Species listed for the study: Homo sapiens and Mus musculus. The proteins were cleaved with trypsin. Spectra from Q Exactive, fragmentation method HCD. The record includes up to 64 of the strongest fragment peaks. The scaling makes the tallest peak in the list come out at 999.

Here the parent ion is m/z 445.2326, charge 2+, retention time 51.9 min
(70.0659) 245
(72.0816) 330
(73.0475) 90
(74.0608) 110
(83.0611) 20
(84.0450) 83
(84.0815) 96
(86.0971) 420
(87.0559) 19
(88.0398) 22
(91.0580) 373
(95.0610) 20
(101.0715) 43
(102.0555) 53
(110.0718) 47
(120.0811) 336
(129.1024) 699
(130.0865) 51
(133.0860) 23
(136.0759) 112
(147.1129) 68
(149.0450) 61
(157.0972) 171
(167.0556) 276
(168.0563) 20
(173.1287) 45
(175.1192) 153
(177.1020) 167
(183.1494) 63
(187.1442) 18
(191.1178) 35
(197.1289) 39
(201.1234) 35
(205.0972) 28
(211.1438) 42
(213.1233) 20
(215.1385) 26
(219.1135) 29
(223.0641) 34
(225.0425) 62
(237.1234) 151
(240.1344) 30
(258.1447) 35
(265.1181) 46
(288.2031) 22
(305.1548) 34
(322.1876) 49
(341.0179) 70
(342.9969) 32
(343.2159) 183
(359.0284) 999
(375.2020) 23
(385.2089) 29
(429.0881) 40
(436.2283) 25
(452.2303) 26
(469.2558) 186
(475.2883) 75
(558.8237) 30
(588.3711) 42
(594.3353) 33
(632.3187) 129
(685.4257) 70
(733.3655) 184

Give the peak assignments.
immonium V 72.0816 | immonium T 74.0608 | immonium F 120.0811 | a(2) 129.1024 | immonium Y 136.0759 | b(2) 157.0972 | y(1) 175.1192 | b(3)-H2O 240.1344 | b(3) 258.1447 | y(2) 322.1876 | precursor-H2O(2+) 436.2283 | y(3)-NH3 452.2303 | y(3) 469.2558 | y(4) 632.3187 | y(5) 733.3655

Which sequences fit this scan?
GVTYFFR, probability 98%

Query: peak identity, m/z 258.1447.
m/z 258.1447 corresponds to b(3), i.e. the first 3 residues (GVT), charge 1+.

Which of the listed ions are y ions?
y1, y2, y3, y4 and y5.